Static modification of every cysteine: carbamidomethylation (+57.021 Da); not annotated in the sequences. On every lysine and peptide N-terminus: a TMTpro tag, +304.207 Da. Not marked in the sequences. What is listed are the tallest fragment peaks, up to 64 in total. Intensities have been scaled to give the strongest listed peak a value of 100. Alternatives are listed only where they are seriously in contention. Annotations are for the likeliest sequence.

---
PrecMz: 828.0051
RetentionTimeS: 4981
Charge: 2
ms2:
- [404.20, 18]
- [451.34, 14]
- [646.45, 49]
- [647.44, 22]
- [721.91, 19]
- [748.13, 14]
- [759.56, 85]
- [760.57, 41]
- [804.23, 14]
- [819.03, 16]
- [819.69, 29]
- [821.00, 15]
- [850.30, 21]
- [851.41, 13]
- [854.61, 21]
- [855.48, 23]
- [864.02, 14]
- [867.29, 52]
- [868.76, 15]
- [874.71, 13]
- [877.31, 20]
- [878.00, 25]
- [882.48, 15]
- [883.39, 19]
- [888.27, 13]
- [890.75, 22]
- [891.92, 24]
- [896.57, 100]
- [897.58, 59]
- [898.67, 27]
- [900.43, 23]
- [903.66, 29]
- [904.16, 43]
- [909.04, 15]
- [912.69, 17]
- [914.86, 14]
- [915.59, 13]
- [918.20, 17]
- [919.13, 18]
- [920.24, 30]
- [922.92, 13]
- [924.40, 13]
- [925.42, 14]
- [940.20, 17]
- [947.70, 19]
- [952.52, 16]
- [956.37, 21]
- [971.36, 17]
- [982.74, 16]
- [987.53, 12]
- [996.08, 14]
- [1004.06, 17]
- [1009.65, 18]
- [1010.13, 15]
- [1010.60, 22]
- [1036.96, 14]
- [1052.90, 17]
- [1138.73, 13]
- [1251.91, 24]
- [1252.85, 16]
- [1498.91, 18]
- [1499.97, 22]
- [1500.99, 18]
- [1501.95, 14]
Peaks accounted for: 451.34 [y1] | 896.57 [y5] | 1009.65 [y6] | 1138.73 [y7] | 1251.91 [y8] | 404.20 [b1] | 646.45 [b3] | 759.56 [b4] | 819.03 [prec-18^2] | 647.44 [b3 isotope] | 760.57 [b4 isotope] | 897.58 [y5 isotope] | 1252.85 [y8 isotope]
Sequence: VLELPYQGK
Confidence: near certain
Modifications: only the fixed ones; Elemental formula: C65[13C]14H129N13[15N]4O20; Calculated monoisotopic mass: 1653.9951 Da; Precursor mass error: +0.3 ppm; Share of listed intensity explained: 33%; Bonds covered: 5 of 8; Precursor neutral mass: 1653.996 Da

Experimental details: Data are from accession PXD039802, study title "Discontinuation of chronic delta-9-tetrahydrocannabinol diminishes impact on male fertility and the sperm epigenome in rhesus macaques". Sample: Macaca mulatta. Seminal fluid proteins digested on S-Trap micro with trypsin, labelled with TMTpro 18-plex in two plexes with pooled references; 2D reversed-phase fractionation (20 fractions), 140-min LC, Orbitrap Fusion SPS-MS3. The proteins had been digested by trypsin. Source instrument: Orbitrap Fusion. Fragments were measured at unit resolution, so match them within 0.5 m/z.